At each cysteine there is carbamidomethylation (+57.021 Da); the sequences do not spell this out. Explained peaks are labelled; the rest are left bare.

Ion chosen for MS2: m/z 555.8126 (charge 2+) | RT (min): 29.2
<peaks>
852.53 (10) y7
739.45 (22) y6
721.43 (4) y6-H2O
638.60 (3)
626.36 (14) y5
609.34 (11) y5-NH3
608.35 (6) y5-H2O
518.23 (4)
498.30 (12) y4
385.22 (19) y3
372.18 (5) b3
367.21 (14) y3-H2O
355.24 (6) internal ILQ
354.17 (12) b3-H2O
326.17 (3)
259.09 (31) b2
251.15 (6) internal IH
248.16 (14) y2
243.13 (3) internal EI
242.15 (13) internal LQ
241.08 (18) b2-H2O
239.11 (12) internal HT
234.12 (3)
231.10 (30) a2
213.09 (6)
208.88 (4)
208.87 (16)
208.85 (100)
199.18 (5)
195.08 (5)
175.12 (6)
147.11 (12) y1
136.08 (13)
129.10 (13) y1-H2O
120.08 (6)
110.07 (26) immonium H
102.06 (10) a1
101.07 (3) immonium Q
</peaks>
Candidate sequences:
1. EEILQIHTK: almost certain, 99%
Mass error: +2.3 ppm; Explained intensity: 65%; Backbone bonds with an ion: 7 of 8; Residues the ladder does not order: none

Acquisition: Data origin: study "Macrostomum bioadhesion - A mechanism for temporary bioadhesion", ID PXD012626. Species sampled: Macrostomum lignano. Conditions of this sample: strain: DV1; material: tail tissue; extract: deglycosylated. Proteins were cut into peptides with trypsin. Instrument: Q Exactive; fragmentation: HCD.